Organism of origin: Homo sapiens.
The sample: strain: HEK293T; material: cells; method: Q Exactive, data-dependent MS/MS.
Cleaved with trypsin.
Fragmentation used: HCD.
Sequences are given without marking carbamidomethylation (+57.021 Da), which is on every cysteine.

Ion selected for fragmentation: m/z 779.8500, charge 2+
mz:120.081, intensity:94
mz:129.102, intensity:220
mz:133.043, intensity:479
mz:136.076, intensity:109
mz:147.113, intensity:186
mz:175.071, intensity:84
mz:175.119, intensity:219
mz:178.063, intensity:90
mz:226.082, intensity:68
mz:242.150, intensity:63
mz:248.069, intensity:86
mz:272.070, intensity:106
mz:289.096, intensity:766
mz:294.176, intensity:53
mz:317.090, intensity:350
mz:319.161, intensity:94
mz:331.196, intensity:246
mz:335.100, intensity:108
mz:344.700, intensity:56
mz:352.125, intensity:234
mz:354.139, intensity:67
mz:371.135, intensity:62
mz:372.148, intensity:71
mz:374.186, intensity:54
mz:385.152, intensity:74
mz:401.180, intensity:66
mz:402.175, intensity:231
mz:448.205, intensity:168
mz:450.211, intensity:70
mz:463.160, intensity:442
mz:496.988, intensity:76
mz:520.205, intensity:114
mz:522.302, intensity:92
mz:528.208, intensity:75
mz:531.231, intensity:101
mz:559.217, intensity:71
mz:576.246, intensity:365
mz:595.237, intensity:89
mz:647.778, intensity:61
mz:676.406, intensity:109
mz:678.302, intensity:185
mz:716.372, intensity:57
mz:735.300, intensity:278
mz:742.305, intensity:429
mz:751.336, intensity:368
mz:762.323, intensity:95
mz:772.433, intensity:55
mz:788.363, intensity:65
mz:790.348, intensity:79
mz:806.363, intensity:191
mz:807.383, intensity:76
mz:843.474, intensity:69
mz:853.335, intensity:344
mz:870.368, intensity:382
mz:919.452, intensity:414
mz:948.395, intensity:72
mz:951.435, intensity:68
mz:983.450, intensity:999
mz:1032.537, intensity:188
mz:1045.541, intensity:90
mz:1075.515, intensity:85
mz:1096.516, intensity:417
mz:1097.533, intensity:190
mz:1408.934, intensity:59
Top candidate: SSCQIIQFM[Oxidation]EGDK - 0.99
Molecular formula: C64H103N17O24S2
Error: +3.3 ppm
Matched intensity: 62%
From protein: DDB1- and CUL4-associated factor 8 (DCAF8, Q5TAQ9)
Location: 465-477
Organism: Homo sapiens
Matched peaks:
y1 147.113
y3 319.161
y4 448.205
y5 595.237
y6 742.305
y7 870.368
y8 983.450
y9 1096.516
b2 175.071
b3 335.100
b4 463.160
b5 576.246
y1-18 129.102
y7-64 806.363
y7-17 853.335
y8-64 919.452
y9-64 1032.537
b3-18 317.090
b5-17 559.217
internal QI 242.150
internal SC 248.069
internal CQ 289.096
imm(F) 120.081
imm(C(cam)) 133.043